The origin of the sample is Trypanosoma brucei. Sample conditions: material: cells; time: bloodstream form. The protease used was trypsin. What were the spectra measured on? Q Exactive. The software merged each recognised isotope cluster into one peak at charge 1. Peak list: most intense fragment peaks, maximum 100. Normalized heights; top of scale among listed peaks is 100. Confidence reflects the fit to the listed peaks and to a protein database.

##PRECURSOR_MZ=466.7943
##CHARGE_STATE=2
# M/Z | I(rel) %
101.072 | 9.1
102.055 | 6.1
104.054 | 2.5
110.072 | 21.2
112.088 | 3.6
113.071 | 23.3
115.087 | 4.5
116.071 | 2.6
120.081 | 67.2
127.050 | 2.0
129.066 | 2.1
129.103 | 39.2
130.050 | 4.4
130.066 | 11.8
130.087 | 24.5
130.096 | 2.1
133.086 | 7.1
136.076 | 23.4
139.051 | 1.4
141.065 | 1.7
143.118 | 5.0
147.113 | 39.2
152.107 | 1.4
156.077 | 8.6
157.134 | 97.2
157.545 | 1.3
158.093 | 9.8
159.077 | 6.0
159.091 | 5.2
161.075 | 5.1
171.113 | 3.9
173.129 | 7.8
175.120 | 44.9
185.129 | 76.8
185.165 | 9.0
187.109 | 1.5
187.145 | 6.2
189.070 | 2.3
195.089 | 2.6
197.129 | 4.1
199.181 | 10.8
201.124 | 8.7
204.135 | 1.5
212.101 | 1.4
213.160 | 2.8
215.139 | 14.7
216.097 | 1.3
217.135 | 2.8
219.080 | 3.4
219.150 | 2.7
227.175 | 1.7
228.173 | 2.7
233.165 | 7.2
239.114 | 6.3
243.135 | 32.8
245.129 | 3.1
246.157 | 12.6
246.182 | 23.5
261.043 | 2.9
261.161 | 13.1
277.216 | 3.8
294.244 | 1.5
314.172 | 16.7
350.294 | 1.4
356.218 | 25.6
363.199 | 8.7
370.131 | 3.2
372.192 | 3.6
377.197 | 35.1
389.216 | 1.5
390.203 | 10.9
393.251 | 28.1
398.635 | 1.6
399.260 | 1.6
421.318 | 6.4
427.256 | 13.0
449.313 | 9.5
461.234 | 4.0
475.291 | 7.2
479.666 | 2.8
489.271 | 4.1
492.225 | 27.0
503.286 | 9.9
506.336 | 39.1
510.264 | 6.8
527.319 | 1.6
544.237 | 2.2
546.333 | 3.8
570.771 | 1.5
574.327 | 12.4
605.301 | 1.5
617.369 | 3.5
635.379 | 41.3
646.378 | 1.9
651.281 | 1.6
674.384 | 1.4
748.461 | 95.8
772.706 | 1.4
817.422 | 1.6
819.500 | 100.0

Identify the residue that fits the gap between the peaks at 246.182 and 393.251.
The gap equals 147.069 and corresponds to phenylalanine (F), which has a residue mass of 147.068.

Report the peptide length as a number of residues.
Residues: 8.

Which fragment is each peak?
y1 at 147.113; y2 at 246.182; y3 at 393.251; y4 at 506.336; y5 at 635.379; y6 at 748.461; y7 at 819.500; b2 at 185.129; b4 at 427.256; y1-H2O at 129.103; y1-NH3 at 130.087; y2-H2O at 228.173; y5-H2O at 617.369; a2 at 157.134; a4 at 399.260; internal LE-CO at 215.139; internal LF-CO at 233.165; internal LE at 243.135; internal LF at 261.161; internal ALE at 314.172; internal LEL at 356.218; internal ELF-H2O at 372.192; internal ELF at 390.203; internal ELFV at 489.271; internal LELF at 503.286; imm. E at 102.055; imm. F at 120.081

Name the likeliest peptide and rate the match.
IALELFVK (confident)

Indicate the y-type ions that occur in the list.
y1, y2, y3, y4, y5, y6 and y7.

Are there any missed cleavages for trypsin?
None.

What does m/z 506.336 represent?
m/z 506.336: y4, the last 4 residues (LFVK), charge 1+.

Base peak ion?
You are looking at y7 at m/z 819.500, which corresponds to the last 7 residues (ALELFVK), charge 1+.